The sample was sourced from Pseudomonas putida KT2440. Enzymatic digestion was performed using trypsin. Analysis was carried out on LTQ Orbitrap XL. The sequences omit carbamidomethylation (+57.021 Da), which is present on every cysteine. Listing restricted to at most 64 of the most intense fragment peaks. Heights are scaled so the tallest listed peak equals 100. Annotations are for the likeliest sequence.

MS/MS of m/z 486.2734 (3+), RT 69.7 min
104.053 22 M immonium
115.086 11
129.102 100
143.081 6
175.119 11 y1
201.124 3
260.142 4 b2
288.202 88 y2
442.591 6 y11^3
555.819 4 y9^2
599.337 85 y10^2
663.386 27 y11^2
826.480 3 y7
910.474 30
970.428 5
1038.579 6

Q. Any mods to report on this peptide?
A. Modifications to report: none.

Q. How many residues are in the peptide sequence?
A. Residues: 12.

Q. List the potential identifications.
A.
#1 MKSQRPVNLDLR	99%